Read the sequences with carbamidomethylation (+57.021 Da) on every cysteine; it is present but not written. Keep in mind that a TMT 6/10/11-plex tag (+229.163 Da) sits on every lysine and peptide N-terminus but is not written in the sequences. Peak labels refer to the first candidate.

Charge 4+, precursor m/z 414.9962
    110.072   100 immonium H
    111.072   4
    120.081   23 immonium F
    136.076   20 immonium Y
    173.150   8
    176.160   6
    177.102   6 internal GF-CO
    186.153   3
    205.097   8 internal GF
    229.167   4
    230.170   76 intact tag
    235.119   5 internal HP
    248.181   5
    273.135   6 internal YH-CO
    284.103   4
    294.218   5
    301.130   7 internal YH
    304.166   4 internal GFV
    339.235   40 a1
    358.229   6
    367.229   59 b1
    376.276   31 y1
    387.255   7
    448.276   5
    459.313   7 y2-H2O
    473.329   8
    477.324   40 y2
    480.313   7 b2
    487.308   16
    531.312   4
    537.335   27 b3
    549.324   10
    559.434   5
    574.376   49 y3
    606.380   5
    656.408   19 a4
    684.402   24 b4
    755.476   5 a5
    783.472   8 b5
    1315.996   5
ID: HIGFVYHPTK (99%)
PTMs: only the fixed ones | Molecular formula: C74[13C]8H123N17[15N]2O17 | Calculated mass: 1655.9553 Da | Error: +0.2 ppm | Matched intensity: 84% | Cleavages seen: 8 of 9 | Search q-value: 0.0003 | From protein: Rho GTPase-activating protein 5 (ARHGAP5, Q13017) | Location: 545-554 | Stretches of unproven order: Y6-H7

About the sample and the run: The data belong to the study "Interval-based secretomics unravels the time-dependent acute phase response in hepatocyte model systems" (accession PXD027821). The sample was obtained from Homo sapiens. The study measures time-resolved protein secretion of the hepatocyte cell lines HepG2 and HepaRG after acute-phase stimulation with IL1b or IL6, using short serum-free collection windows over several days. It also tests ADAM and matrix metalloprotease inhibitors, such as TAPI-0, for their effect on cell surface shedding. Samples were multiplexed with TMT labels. Recorded for this sample: material: secretome (cell culture supernatant). The protease here was trypsin. Spectrometer: Q Exactive.